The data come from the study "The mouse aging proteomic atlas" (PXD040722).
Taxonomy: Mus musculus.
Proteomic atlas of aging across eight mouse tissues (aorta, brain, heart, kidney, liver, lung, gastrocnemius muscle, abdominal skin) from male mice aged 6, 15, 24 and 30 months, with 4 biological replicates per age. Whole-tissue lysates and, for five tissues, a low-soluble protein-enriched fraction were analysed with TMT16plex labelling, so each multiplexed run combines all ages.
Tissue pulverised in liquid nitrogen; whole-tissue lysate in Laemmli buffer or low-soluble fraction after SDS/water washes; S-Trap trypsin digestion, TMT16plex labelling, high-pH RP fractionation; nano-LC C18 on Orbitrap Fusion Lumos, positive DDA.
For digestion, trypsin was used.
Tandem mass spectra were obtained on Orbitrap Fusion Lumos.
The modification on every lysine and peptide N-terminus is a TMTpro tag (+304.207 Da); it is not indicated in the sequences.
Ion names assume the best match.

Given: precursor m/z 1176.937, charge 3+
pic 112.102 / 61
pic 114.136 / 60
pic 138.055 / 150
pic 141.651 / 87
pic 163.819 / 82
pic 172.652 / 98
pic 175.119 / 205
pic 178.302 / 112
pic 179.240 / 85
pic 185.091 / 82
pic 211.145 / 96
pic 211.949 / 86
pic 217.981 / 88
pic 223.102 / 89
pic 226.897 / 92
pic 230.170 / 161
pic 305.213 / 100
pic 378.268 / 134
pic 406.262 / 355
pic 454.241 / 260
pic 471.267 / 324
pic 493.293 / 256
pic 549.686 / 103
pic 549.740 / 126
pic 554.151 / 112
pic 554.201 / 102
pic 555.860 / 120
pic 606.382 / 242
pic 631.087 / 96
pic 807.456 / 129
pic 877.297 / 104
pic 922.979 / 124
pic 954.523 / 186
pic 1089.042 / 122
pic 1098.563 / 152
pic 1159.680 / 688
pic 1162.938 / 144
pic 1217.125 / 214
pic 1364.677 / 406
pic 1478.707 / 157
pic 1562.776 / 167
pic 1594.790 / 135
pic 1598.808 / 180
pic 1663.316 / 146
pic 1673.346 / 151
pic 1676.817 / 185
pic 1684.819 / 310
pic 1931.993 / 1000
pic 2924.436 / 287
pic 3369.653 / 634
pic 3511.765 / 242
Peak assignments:
y1+	175.12
y4+	471.27
y13+	1364.68
y14+	1478.71
y17++	922.98
y18+	1931.99
b1+	406.26
b2+	493.29
b3+	606.38
b6+	807.46
b7+	954.52
b9+	1098.56
b15+	1684.82
y4-NH3+	454.24
a1+	378.27
int(SP)	185.09
int(PL)	211.15
whole tag	305.21
Putative peptide: TSLGSGFGSPSVTDSRPLNPSAYSSSTLPAQR - 90%
Modified residues: only the fixed ones; Elemental formula: C145[13C]7H243N41[15N]2O53; Intensity explained: 46%; Cleavages seen: 12 of 31; Source protein: Plakophilin-4 (Pkp4, Q68FH0); Species: Mus musculus; Residues whose order the peaks leave open: G4-G6, G8-S9, P10-D14, R16-L18, P20-L28, P29-Q31